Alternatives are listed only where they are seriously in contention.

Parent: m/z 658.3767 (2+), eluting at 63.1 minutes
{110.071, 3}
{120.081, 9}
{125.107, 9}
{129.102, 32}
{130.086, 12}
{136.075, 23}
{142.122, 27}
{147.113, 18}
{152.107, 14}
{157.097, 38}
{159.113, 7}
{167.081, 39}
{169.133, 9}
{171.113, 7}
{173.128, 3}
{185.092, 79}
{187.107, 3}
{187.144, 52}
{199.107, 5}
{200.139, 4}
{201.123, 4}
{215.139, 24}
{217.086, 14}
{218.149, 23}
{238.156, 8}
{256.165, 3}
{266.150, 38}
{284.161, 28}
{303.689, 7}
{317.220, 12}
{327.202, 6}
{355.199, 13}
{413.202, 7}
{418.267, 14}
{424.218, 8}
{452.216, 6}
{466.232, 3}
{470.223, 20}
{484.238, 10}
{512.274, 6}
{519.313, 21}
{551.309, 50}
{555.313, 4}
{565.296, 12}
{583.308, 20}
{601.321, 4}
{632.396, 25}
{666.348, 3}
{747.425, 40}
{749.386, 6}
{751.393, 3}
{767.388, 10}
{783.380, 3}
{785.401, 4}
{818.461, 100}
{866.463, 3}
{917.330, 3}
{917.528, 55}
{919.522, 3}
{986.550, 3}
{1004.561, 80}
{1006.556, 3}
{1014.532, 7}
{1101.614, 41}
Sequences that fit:
#1 LTPSVADITTVAK | 0.99
Modified residues: none
Chemical formula: C58H102N14O20
Protein: Dihydroorotate dehydrogenase (pyrDB, Q8DTV0)
Observed mass: 1314.739 Da
Stretches of unproven order: L1-T2
Fragment annotation: 129.10 is y1-H2O, 130.09 is y1-NH3, 147.11 is y1, 157.10 is internal-PS-CO, 159.11 is internal-SV-CO, 167.08 is internal-PS-H2O, 171.11 is internal-VA, 185.09 is internal-PS, 187.11 is internal-SV, 187.14 is a2, 199.11 is internal-TP, 200.14 is y2-H2O, 201.12 is y2-NH3, 215.14 is b2, 218.15 is y2, 266.15 is internal-PSV-H2O, 284.16 is internal-PSV, 317.22 is y3, 355.20 is internal-PSVA, 418.27 is y4, 470.22 is internal-PSVAD, 519.31 is y5, 551.31 is y11++, 583.31 is internal-PSVADI, 632.40 is y6, 666.35 is b7-H2O, 747.43 is y7, 818.46 is y8, 917.53 is y9, 986.55 is y10-H2O, 1004.56 is y10, 1101.61 is y11

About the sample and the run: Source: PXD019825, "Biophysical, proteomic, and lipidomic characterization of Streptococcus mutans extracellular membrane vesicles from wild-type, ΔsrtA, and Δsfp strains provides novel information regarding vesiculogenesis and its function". The sample analysed here came from Streptococcus mutans serotype C. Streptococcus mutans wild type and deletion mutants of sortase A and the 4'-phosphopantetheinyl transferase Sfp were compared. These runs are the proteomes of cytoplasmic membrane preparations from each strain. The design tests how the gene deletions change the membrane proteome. Sample conditions: material: cytoplasmic membrane; medium: Terleckyj defined medium; genotype: wild type. Proteolysis: trypsin. Instrument: Q Exactive HF.